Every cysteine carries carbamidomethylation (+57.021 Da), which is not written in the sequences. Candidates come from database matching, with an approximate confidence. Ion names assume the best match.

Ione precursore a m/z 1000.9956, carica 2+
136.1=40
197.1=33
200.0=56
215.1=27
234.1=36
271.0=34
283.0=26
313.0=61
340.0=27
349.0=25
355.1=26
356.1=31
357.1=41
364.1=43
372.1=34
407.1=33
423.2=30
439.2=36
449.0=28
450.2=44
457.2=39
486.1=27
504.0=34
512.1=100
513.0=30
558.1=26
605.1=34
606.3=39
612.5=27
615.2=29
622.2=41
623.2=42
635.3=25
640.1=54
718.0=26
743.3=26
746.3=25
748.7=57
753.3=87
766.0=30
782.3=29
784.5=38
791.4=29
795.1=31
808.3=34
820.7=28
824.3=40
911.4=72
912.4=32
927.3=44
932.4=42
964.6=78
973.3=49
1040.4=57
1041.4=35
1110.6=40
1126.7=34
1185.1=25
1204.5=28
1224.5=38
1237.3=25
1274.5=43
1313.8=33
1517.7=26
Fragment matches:
234.1,y2+
349.0,y3+
512.1,y4+
640.1,y5+
753.3,y6+
824.3,y7+
911.4,y8+
1040.4,y9+
1274.5,y11+
215.1,b2+
197.1,b2-H2O+
136.1,Y immonium
513.0,y4+ M+1
912.4,y8+ M+1
1041.4,y9+ M+1
Candidate sequences:
#1 LTAQALEAYESALQYDSK - confident, 98%
Modified residues: none
Monoisotopic mass: 1999.9739 Da
Precursor error: +1.4 ppm
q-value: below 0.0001
From protein: TPR repeat (Tery_1883, Q114D5)
Organism: Trichodesmium erythraeum
Observed mass: 1999.977 Da
Order taken from the database: L1-T2, A3-E7, A8-Y9, S17-K18

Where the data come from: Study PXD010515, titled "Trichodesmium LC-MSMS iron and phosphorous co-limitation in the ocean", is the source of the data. The biological material was derived from Trichodesmium erythraeum IMS101. Recorded for this sample: strain: IMS101. Peptides were produced with trypsin as the protease. The mass spectrometer used for acquisition was Orbitrap Fusion. Fragment masses are of low resolution, good to about 0.5 m/z.